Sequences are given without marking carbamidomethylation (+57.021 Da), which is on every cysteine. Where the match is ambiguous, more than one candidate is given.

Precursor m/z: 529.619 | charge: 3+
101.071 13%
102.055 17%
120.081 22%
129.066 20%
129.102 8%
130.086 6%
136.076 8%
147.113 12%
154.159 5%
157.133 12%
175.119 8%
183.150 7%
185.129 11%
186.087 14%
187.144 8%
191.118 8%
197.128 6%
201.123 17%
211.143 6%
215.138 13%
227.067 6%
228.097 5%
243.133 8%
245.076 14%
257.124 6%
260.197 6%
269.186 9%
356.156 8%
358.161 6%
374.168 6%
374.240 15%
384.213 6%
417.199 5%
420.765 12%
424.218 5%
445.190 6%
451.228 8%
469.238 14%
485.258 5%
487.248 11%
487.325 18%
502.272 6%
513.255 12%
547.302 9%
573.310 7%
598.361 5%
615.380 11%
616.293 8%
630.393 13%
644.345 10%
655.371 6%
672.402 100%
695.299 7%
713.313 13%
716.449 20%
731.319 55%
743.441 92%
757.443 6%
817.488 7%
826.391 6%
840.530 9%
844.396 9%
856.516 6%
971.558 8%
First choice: AGGSTLEDIAGQLNLK
Conf.: 99%
Elemental formula: C67H115N19O25 | Share of listed intensity explained: 70% | Bonds covered: 13 of 15 | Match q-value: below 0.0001 | Observed mass: 1585.835 Da
Interpreted peaks: 672.402 is y6, 743.441 is y7, 731.319 is b8, 129.066 is b2, 487.325 is y4, 102.055 is imm(E), 374.240 is y3, 186.087 is b3, 245.076 is internal ED, 469.238 is b6-H2O, 215.138 is internal TL, 101.071 is a2, 713.313 is b8-H2O, 157.133 is internal IA-CO, 147.113 is y1, 487.248 is b6, 615.380 is y5, 185.129 is internal IA, 844.396 is b9, 243.133 is internal LE, 187.144 is internal TL-CO, 971.558 is y9, 129.102 is y1-H2O, 616.293 is b7, 356.156 is b5-H2O, 358.161 is internal LED, 260.197 is y2, 197.128 is internal TL-H2O, 257.124 is internal AGQ, 130.086 is y1-NH3, 374.168 is b5, 826.391 is b9-H2O, 227.067 is internal ED-H2O, 655.371 is y6-NH3, 856.516 is y8, 598.361 is y5-NH3

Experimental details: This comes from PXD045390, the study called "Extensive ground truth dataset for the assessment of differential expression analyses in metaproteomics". Digestion protease: trypsin. Fragmentation: HCD; instrument: Orbitrap Exploris 480.